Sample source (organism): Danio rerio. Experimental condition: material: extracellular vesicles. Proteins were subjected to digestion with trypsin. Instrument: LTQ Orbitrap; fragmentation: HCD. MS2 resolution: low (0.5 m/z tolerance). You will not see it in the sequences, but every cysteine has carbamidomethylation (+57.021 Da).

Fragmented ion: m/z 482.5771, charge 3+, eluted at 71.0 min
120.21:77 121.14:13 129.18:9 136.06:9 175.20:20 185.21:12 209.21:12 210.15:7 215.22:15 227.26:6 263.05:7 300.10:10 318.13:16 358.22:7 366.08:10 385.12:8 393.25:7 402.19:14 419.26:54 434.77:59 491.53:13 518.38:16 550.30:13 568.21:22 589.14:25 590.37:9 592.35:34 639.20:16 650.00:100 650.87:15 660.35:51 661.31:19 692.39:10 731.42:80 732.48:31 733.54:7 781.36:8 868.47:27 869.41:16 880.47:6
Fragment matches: 120.21 [imm(F)], 175.20 [y1], 263.05 [b2], 358.22 [b6++], 402.19 [y3-NH3], 419.26 [y3], 434.77 [y8++], 491.53 [y9++], 518.38 [y4], 550.30 [a5], 592.35 [y11++], 650.00 [y12++], 660.35 [y6], 661.31 [y6 isotope], 731.42 [y7], 732.48 [y7 isotope], 868.47 [y8], 869.41 [y8 isotope]
Plausible peptides:
#1 FN[Deamidated]SDLHAAAVPFR, very high, 99%
Modifications: deamidation on N2
Molecular formula: C66H96N18O19
Monoisotopic mass: 1444.7099 Da
Bond coverage: 9 of 12
Order not shown by the fragments: S3-D4, P11-F12